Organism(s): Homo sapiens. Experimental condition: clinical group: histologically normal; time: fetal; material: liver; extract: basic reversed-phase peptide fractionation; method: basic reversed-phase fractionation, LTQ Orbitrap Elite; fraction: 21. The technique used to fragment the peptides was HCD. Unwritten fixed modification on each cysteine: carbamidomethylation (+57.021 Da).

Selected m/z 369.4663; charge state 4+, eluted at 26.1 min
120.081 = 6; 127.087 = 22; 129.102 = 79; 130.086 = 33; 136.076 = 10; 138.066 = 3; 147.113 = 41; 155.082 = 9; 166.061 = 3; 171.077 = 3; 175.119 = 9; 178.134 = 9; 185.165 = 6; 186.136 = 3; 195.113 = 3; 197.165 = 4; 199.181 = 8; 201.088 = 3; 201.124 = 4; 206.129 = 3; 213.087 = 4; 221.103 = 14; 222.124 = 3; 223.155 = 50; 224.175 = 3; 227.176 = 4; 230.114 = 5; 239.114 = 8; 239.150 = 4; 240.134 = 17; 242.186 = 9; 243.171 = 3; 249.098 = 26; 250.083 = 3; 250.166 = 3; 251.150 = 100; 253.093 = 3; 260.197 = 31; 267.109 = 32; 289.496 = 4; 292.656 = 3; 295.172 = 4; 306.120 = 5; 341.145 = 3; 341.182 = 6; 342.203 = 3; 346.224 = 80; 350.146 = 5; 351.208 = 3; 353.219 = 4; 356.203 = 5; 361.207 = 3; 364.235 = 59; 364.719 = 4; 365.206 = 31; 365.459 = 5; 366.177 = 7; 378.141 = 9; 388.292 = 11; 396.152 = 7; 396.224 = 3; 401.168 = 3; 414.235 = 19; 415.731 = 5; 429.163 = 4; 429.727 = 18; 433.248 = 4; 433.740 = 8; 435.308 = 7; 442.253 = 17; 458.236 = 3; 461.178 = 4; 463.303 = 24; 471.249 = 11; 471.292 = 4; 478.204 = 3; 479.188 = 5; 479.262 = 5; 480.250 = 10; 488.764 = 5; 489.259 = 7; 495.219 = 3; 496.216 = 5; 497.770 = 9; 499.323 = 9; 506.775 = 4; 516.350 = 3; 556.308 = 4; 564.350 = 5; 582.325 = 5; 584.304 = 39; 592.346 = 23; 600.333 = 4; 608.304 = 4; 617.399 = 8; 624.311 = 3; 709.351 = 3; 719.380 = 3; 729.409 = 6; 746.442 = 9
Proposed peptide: HLLVEHETQKLK
Probability: 0.99
Mods: none; Formula: C66H111N19O19; Backbone bonds with an ion: 10 of 11; Neutral mass: 1473.836 Da; Stretches of unproven order: H1-L2
Peak annotations: y1-H2O at 129.102 | y1-NH3 at 130.086 | y1 at 147.113 | y3-NH3++ at 186.136 | int(LL-CO) at 199.181 | a2 at 223.155 | int(LL) at 227.176 | int(TQ) at 230.114 | int(EH-CO) at 239.114 | y2-H2O at 242.186 | y2-NH3 at 243.171 | int(EH-H2O) at 249.098 | y4-NH3++ at 250.166 | b2 at 251.150 | y2 at 260.197 | int(EH) at 267.109 | y7+++ at 295.172 | int(LVE) at 342.203 | b3-H2O at 346.224 | b6-H2O++ at 356.203 | b3 at 364.235 | y6-H2O++ at 364.719 | b6++ at 365.206 | int(VEH) at 366.177 | int(EHE-H2O) at 378.141 | y3 at 388.292 | int(EHE) at 396.152 | b7++ at 429.727 | y7-H2O++ at 433.248 | y7-NH3++ at 433.740 | a4 at 435.308 | y7++ at 442.253 | b4 at 463.303 | b8-H2O++ at 471.249 | int(TQKL) at 471.292 | int(LVEH) at 479.262 | b8++ at 480.250 | int(VEHE) at 495.219 | int(HETQ) at 496.216 | y8-H2O++ at 497.770 | y4-NH3 at 499.323 | y8++ at 506.775 | y4 at 516.350 | y9++ at 556.308 | a5 at 564.350 | b5 at 592.346 | y5 at 617.399 | b6 at 729.409 | y6 at 746.442